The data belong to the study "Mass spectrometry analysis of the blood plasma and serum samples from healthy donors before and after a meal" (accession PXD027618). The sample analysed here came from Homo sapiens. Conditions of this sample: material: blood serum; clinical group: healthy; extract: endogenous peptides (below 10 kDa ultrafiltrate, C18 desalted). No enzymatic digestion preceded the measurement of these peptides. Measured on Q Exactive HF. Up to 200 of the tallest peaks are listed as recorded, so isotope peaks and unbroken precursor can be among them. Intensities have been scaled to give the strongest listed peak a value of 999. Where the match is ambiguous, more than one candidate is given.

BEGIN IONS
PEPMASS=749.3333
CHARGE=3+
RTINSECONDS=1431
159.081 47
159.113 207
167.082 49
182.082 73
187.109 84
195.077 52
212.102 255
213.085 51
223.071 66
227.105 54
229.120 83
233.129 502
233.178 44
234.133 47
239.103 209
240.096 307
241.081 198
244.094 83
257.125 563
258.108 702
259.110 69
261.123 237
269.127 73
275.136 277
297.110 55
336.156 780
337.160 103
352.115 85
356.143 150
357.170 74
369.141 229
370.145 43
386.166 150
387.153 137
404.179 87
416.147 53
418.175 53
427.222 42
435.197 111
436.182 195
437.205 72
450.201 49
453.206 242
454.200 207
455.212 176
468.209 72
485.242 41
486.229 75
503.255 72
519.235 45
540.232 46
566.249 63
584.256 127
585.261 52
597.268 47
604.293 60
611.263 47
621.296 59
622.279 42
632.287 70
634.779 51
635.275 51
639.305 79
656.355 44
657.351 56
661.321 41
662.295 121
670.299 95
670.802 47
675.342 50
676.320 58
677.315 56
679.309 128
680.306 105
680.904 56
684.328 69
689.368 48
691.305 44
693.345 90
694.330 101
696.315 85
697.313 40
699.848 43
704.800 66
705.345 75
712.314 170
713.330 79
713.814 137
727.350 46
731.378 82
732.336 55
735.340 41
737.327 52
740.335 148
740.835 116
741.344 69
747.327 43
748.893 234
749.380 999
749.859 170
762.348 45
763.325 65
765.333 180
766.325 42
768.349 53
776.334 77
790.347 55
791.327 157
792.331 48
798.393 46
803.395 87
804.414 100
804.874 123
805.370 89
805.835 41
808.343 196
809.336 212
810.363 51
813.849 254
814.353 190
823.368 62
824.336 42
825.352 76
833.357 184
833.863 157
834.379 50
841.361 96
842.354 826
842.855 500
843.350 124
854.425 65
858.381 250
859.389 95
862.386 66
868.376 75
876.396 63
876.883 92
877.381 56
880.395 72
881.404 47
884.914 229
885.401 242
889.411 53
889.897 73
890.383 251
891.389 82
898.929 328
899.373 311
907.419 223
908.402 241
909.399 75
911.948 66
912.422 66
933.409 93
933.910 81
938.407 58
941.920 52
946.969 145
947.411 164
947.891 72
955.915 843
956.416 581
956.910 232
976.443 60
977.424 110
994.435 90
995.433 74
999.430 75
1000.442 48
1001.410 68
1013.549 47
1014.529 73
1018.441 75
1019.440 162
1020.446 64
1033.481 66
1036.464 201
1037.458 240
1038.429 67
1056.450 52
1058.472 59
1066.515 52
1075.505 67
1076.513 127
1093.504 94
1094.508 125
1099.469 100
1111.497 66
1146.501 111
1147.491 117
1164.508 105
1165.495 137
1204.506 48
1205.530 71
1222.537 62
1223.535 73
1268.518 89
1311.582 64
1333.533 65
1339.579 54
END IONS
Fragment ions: 159.08 -> b_2; 212.10 -> int. GGP; 239.10 -> y_2; 240.10 -> int. AEG-H2O; 258.11 -> int. AEG; 259.11 -> int. AEG isotope; 269.13 -> int. PGN; 336.16 -> y_3; 337.16 -> y_3 isotope; 450.20 -> y_4; 486.23 -> int. NHPH; 611.26 -> b_8-NH3; 634.78 -> b_14²⁺; 635.28 -> b_14²⁺ isotope; 670.30 -> b_15²⁺; 670.80 -> b_15²⁺ isotope; 704.80 -> b_16-H2O²⁺; 713.81 -> b_16²⁺; 732.34 -> y_7-NH3; 737.33 -> a_9; 740.34 -> b_17-H2O²⁺; 740.84 -> b_17-H2O²⁺ isotope; 741.34 -> b_17-H2O²⁺ 2nd isotope; 747.33 -> b_9-H2O; 765.33 -> b_9; 766.33 -> b_9 isotope; 804.87 -> b_18-H2O²⁺; 805.37 -> b_18-H2O²⁺ isotope; 813.85 -> b_18²⁺; 814.35 -> b_18²⁺ isotope; 833.36 -> b_19-H2O²⁺; 833.86 -> b_19-H2O²⁺ isotope; 834.38 -> a_10; 842.35 -> b_19²⁺; 842.86 -> b_19²⁺ isotope; 843.35 -> b_19²⁺ 2nd isotope; 858.38 -> y_17-NH3²⁺; 862.39 -> b_10; 889.41 -> y_9-H2O; 889.90 -> b_20-H2O²⁺; 890.38 -> y_9-NH3; 891.39 -> y_9-NH3 isotope; 898.93 -> b_20²⁺; 907.42 -> y_9; 947.41 -> b_21-NH3²⁺; 955.92 -> b_21²⁺; 956.42 -> b_21²⁺ isotope; 956.91 -> b_21²⁺ 2nd isotope; 999.43 -> b_11; 1000.44 -> b_11 isotope; 1038.43 -> b_12-H2O; 1056.45 -> b_12; 1075.51 -> y_11-H2O; 1093.50 -> y_11; 1094.51 -> y_11 isotope; 1268.52 -> b_14; 1311.58 -> a_15; 1339.58 -> b_15
Best candidate: TGSGGPGNHPHGPDASAEGLNPYG
Posterior probability: 90%
Competing matches: none
Elemental formula: C94H136N30O35; Precursor error: -0.2 ppm; Bonds covered: 14 of 23; Taxon: Homo sapiens